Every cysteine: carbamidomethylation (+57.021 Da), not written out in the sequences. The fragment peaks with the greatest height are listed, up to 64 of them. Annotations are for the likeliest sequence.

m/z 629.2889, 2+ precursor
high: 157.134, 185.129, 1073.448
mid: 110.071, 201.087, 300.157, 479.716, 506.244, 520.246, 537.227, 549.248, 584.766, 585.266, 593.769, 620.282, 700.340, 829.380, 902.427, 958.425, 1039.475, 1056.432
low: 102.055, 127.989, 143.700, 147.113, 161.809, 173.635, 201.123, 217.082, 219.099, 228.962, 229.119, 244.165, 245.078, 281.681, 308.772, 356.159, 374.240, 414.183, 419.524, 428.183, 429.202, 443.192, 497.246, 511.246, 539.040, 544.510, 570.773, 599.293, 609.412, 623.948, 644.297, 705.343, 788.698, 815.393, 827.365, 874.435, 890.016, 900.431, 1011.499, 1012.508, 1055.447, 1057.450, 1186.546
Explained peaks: 219.099 = y2, 356.159 = y3, 443.192 = y4, 599.293 = y5, 700.340 = y6, 829.380 = y7, 958.425 = y8, 479.716 = y8(2+), 1073.448 = y9, 537.227 = y9(2+), 1186.546 = y10, 593.769 = y10(2+), 185.129 = b2, 300.157 = b3, 429.202 = b4, 815.393 = b7, 902.427 = b8, 1039.475 = b9, 520.246 = b9(2+), 584.766 = b10(2+), 201.087 = y2-H2O, 1055.447 = y9-H2O, 1056.432 = y9-NH3, 585.266 = y10-NH3(2+), 511.246 = b9-H2O(2+), 157.134 = a2, 874.435 = a8, 620.282 = parent-H2O(2+), 201.123 = internal-LD-CO, 217.082 = internal-DE-CO, 229.119 = internal-LD, 245.078 = internal-DE, 102.055 = E immonium, 110.071 = H immonium
Top candidate: ALDEETRSHEA
Est. probability: 0.99
Mods: none
Molecular formula: C50H80N16O22
Monoisotopic mass: 1256.5633 Da
Share of listed intensity explained: 79%
Organism: Homo sapiens

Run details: Organism(s): Homo sapiens. Fragmentation mode: HCD.